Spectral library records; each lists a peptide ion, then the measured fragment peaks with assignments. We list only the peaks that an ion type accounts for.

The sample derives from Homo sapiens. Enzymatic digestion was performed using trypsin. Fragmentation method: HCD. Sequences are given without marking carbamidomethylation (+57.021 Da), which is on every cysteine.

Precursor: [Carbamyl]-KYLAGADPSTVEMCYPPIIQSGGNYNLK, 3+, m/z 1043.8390
308.1958 [132] <internal PPI>;
335.1735 [78] <b2>;
374.2407 [44] <y3>;
421.2818 [63] <internal PPII>;
448.2540 [48] <b3>;
515.2529 [95] <b10-18(2+)>;
519.2901 [41] <b4>;
549.3386 [45] <internal PPIIQ>;
564.7848 [138] <b11-18(2+)>;
630.3190 [46] <b6-17>;
700.8790 [999] <y13(2+)>;
762.3784 [219] <b7>;
765.3885 [144] <y7>;
852.4252 [189] <y8>;
963.4487 [48] <y9-17>;
980.4784 [58] <y9>;
1047.5128 [41] <b10>;
1093.5648 [232] <y10>;
1146.5707 [50] <b11>;
1206.6497 [52] <y11>;
1275.6066 [47] <b12>;
1303.7048 [310] <y12>;
1383.7251 [42] <y13-17>;
1400.7521 [782] <y13>;
1563.8160 [57] <y14>
Match confidence: 99%

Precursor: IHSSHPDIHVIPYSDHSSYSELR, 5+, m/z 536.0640
225.0981 [95] <internal HS>;
233.1281 [268] <internal PY-28>;
251.1499 [317] <b2>;
261.1231 [94] <internal PY>;
288.2031 [280] <y2>;
342.1698 [84] <b9(3+)>;
375.1927 [67] <b10(3+)>;
387.6794 [129] <b7(2+)>;
463.2322 [81] <internal HPDI>;
480.7296 [80] <y8-18(2+)>;
480.8873 [117] <y12(3+)>;
481.2217 [130] <y8-17(2+)>;
489.7394 [119] <y8(2+)>;
503.7462 [101] <b9-18(2+)>;
512.7514 [999] <b9(2+)>;
562.2858 [308] <b10(2+)>;
581.7607 [99] <y10-18(2+)>;
590.7661 [174] <y10(2+)>;
600.2383 [91] <internal PYSDH>;
663.2875 [127] <y11-18(2+)>;
667.3392 [83] <y5>;
672.2961 [172] <y11(2+)>;
711.8145 [137] <y12-18(2+)>;
712.3159 [156] <y12-17(2+)>;
720.8225 [863] <y12(2+)>;
754.3696 [260] <y6>;
774.3542 [307] <b7>;
777.3616 [78] <y13(2+)>;
841.4020 [400] <y7>;
859.4368 [87] <a8>;
887.4365 [254] <b8>;
978.4575 [209] <y8>;
1180.5203 [149] <y10>
Match confidence: 99%

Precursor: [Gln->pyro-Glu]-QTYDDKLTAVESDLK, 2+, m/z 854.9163
129.1021 [999] <y1-18>;
130.0862 [237] <y1-17>;
136.0757 [631] <immonium Y>;
147.1128 [638] <y1>;
201.1234 [116] <internal VE-28>;
229.1186 [92] <internal VE>;
242.1860 [137] <y2-18>;
244.1290 [215] <internal DK>;
260.1967 [859] <y2>;
279.0971 [114] <internal YD>;
314.0982 [100] <internal ESD-18>;
332.1086 [135] <internal ESD>;
357.2130 [110] <y3-18>;
358.1400 [87] <b3-18>;
375.2238 [182] <y3>;
376.1504 [62] <b3>;
385.2441 [60] <internal LTAV>;
394.1236 [198] <internal YDD>;
462.2546 [381] <y4>;
491.1770 [195] <b4>;
573.2889 [89] <y5-18>;
591.2986 [391] <y5>;
606.2040 [86] <b5>;
690.3666 [245] <y6>;
716.2900 [100] <b6-18>;
734.2988 [68] <b6>;
761.4033 [371] <y7>;
829.3713 [340] <b7-18>;
844.4382 [88] <y8-18>;
845.9097 [108] <precursor-18(2+)>;
847.3819 [348] <b7>;
862.4504 [811] <y8>;
930.4158 [103] <b8-18>;
948.4318 [88] <b8>;
957.5285 [73] <y9-18>;
975.5347 [503] <y9>;
1001.4581 [107] <b9-18>;
1019.4741 [128] <b9>;
1103.6366 [108] <y10>;
1118.5437 [80] <b10>;
1218.6597 [69] <y11>;
1449.6350 [172] <b13>
Match confidence: 99%

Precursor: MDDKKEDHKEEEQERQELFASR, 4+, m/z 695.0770
244.1286 [106] <internal DK>;
362.1003 [112] <b3>;
480.2552 [130] <y4>;
503.7744 [91] <y8(2+)>;
564.2606 [193] <b9(2+)>;
564.7631 [212] <b9(2+) iso1>;
593.3359 [109] <y5>;
593.6297 [189] <y14(3+)>;
604.7993 [89] <y19(4+)>;
605.0479 [113] <y19(4+) iso1>;
639.3140 [999] <y15(3+)>;
662.3135 [105] <y21(4+)>;
690.5671 [372] <precursor-18(4+)>;
690.8205 [473] <precursor-17(4+)>;
720.6647 [93] <y17(3+)>;
761.3693 [391] <y12(2+)>;
763.3709 [295] <y18(3+)>;
806.0685 [293] <y19(3+)>;
816.8810 [95] <y13-18(2+)>;
825.8886 [867] <y13(2+)>;
844.4036 [283] <y20(3+)>;
862.3590 [379] <b7>;
882.7514 [304] <y21(3+)>;
889.9318 [350] <y14(2+)>;
958.4693 [298] <y15(2+)>;
999.4174 [53] <b8>
Match confidence: 99%

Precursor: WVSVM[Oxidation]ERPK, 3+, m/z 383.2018
129.1023 [536] <y1-18>;
130.0861 [78] <y1-17>;
147.1123 [83] <y1>;
159.0917 [999] <immonium W>;
226.1541 [74] <y2-18>;
244.1653 [292] <y2>;
258.1598 [511] <a2>;
306.6770 [243] <y5-64(2+)>;
338.6774 [315] <y5(2+)>;
377.5262 [272] <precursor-17(3+)>;
377.8626 [279] <precursor-17(3+) iso1>;
388.2085 [368] <y6(2+)>;
399.7267 [352] <y7-64(2+)>;
400.2684 [164] <y3>;
431.7250 [757] <y7(2+)>;
449.2638 [303] <y8-64(2+)>;
481.2585 [291] <y8(2+)>;
511.2955 [75] <y4-18>;
529.3085 [691] <y4>;
612.3467 [714] <y5-64>;
676.3445 [767] <y5>;
711.4136 [210] <y6-64>;
775.4154 [205] <y6>;
798.4478 [241] <y7-64>;
862.4438 [243] <y7>
Match confidence: 99%